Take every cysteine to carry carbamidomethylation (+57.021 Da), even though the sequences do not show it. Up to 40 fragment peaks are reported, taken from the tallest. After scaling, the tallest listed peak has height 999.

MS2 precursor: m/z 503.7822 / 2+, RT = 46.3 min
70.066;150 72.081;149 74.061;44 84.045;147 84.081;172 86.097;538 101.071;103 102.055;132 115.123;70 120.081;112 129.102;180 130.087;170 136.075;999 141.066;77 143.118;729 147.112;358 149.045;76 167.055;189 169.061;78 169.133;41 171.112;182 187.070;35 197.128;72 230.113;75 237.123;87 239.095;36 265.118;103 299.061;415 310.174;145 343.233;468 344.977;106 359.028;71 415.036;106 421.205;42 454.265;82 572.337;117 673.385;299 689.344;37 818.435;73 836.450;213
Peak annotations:
* 147.11 = y1 +K
* 343.23 = y3 +PV
* 572.34 = y5 +TQ
* 673.39 = y6 +T
* 836.45 = y7 +Y
* 171.11 = b2 +GL
* 129.10 = y1-H2O
* 130.09 = y1-NH3
* 454.27 = y4-NH3
* 818.44 = y7-H2O
* 143.12 = a2
* 169.13 = int. PV-CO
* 197.13 = int. PV
* 230.11 = int. TQ
* 237.12 = int. YT-CO
* 265.12 = int. YT
* 70.07 = immonium P
* 72.08 = immonium V
* 74.06 = immonium T
* 84.05 = immonium Q-NH3
* 84.08 = immonium K-NH3
* 86.10 = immonium L/I
* 101.07 = immonium Q
* 136.08 = immonium Y
Best hit: GLYTTQPVK 99%
Mods: none
Formula: C46H75N11O14
Calculated monoisotopic mass: 1005.5495 Da
Share of listed intensity explained: 76%
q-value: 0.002
Protein: SET domain-containing protein (CHLRE_06g283200v5, A0A2K3DPS8)
Protein positions: 32-40

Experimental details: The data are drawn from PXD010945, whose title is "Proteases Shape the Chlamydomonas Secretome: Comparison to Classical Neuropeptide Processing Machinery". Sample from Chlamydomonas reinhardtii. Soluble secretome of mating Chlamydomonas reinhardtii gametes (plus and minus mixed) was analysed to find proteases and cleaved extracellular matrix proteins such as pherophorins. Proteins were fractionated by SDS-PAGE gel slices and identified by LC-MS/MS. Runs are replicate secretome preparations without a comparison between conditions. The sample: material: soluble secretome of mating gametes; extract: SDS-PAGE gel slice, tryptic digest. The protease used was trypsin. Run on Orbitrap Fusion.